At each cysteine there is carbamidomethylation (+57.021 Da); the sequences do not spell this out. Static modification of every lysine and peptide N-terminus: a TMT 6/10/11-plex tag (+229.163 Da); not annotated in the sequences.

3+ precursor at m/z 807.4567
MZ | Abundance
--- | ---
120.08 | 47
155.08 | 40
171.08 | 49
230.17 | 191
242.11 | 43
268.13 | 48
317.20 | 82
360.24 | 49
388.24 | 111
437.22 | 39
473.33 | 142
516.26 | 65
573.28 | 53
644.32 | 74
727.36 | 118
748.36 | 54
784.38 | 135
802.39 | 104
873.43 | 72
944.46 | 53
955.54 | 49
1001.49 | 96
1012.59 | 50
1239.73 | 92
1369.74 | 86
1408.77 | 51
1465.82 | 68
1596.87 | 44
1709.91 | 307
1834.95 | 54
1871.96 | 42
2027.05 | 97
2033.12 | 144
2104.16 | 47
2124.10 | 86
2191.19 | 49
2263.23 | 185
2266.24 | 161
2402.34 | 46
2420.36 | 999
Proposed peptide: SAPIQTQPEARPEAELPK
How sure: good
Formula: C101[13C]8H180N26[15N]2O33; Error: +0.2 ppm; Observed mass: 2419.348 Da
Fragment annotation: 230.17 intact tag | 317.20 b1 | 360.24 a2 | 388.24 b2 | 473.33 y2 | 955.54 b7 | 1012.59 y7 | 1239.73 y9 | 1408.77 b11 | 1465.82 y11 | 1834.95 b15 | 2033.12 y16 | 2104.16 y17 | 2420.36 precursor

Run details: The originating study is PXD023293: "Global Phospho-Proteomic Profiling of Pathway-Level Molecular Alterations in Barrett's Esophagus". organism=Homo sapiens. The sample: material: esophageal biopsy; multiplexed: Barrett's esophagus, paired adjacent normal and non-Barrett's control biopsies. The protease used was trypsin. Instrument used: Q Exactive HF-X. Peaks come from MaxQuant's processed lists, in which most multiply charged fragments are given as 1+.